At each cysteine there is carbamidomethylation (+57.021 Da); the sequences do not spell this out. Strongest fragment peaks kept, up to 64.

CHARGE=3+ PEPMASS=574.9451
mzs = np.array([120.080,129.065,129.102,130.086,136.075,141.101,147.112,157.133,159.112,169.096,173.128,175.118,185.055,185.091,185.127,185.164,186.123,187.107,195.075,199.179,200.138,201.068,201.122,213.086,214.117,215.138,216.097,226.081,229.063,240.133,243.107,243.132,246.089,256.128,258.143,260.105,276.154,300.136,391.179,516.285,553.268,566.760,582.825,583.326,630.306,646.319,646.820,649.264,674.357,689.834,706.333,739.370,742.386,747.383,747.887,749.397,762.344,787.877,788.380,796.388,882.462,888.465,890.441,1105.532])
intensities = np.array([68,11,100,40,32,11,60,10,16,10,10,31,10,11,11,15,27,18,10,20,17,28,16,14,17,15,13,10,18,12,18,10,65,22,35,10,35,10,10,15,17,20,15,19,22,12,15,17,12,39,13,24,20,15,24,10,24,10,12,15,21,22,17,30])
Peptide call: MNVSSVSQKIEEDEK
Estimated confidence: almost certain
Elemental formula: C70H119N19O29S; Calculated monoisotopic mass: 1721.8142 Da; Cleavages seen: 11 of 14; Protein: SAP domain containing ribonucleoprotein (sarnp, A0A671UZD7); Position in protein: 167-181; Protein's organism: Sparus aurata; Observed mass: 1721.813 Da; Order taken from the database: S5-V6, S7-Q8
Peaks accounted for: 129.102 = y1-H2O, 130.086 = y1-NH3, 147.112 = y1, 229.063 = b2-NH3, 246.089 = b2, 258.143 = y2-H2O, 276.154 = y2, 391.179 = y3, 553.268 = y9 2+, 646.319 = y11 2+, 646.820 = y11 2+ isotope, 649.264 = y5, 689.834 = y12 2+, 739.370 = y13 2+, 762.344 = y6, 787.877 = y14-NH3 2+, 788.380 = y14-NH3 2+ isotope, 796.388 = y14 2+, 890.441 = y7, 1105.532 = y9

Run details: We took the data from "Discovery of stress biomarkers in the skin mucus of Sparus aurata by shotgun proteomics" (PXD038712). Species of origin: Sparus aurata. Sample details: material: skin mucus; treatment: hypoxia. Proteolytic enzyme: trypsin. The instrument was Q Exactive.